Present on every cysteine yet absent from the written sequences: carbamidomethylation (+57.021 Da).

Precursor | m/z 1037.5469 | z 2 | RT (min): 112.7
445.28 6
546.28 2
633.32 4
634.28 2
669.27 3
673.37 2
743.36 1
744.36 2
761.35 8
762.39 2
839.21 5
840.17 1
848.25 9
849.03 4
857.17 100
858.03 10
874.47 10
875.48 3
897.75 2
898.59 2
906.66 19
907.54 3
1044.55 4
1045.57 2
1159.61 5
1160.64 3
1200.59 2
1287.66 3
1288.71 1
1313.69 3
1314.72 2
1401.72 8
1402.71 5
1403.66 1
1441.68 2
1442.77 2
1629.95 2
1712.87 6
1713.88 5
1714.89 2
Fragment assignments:
ion	m/z
y4	445.28
y5	546.28
y6	633.32
y6 isotope	634.28
b6	673.37
y7-H2O	743.36
y7-NH3	744.36
y7	761.35
y7 isotope	762.39
y16-H2O++	848.25
y16++	857.17
y8	874.47
y8 isotope	875.48
y17++	906.66
y10	1044.55
y10 isotope	1045.57
y11	1159.61
y11 isotope	1160.64
b11	1200.59
y12	1287.66
y12 isotope	1288.71
b12	1313.69
b12 isotope	1314.72
y13	1401.72
y13 isotope	1402.71
b13	1441.68
b13 isotope	1442.77
b15	1629.95
y16	1712.87
y16 isotope	1713.88
Interpretation: VYVPTLNQDGIIQSTPNSK, confident, 99%
Mods: none
Formula: C91H148N24O31
Monoisotopic mass: 2073.0742 Da
Precursor error: +2.4 ppm
Bond coverage: 11 of 18
Protein: Endonuclease MutS2 (mutS2, A0A1Z3NA11)
Species: Bdellovibrio bacteriovorus
Neutral mass: 2073.079 Da

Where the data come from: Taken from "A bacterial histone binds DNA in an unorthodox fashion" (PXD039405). Sample details: organism: Bdellovibrio bacteriovorus; material: cells; extract: sucrose gradient top fraction (soluble cytosolic proteins); method: LTQ Orbitrap Velos, CID, 120 min stepped gradient. The digesting enzyme was trypsin. How were the ions fragmented? By CID. Fragments were measured at unit resolution, so match them within 0.5 m/z.